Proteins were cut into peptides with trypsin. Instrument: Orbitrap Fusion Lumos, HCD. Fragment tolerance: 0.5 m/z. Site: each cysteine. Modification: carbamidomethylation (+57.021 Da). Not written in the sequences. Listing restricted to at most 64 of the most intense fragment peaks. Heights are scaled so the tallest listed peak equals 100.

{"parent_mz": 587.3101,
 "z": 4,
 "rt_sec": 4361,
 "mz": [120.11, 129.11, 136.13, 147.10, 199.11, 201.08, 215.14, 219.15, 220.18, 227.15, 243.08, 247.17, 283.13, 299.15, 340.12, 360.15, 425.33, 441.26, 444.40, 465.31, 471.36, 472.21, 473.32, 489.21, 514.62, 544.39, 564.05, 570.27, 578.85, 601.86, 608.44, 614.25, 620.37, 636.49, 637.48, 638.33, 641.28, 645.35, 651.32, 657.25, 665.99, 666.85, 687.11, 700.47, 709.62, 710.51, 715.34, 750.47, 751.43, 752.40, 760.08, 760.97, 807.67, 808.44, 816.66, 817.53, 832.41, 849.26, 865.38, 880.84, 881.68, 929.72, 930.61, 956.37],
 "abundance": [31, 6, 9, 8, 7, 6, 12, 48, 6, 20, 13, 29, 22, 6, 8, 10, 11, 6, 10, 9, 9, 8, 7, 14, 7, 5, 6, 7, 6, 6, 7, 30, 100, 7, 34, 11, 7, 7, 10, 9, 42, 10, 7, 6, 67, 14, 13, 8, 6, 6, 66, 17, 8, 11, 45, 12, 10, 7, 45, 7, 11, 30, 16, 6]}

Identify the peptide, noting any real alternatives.
1. FVLEPELTSGPNNRPSHGPVAK - 99%

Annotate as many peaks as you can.
mz,ion
120.11,imm. F
129.11,y1-H2O
147.10,y1
201.08,y2-NH3
219.15,a2
247.17,b2
299.15,y3-H2O
360.15,b3
425.33,y12+++
444.40,y13+++
471.36,y5
489.21,b4
608.44,y6
620.37,y18+++
637.48,y12++
665.99,y13++
709.62,y14++
715.34,b6
760.08,y15++
807.67,y16-H2O++
816.66,y16++
880.84,y17++

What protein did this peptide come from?
UDP-glucose:glycoprotein glucosyltransferase 1 (Uggt2, E9Q4X2), residues 1006 to 1027.

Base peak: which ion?
The peak at m/z 620.37 belongs to y18+++, i.e. the last 18 residues (PELTSGPNNRPSHGPVAK), charge 3+.

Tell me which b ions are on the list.
b2, b3, b4 and b6.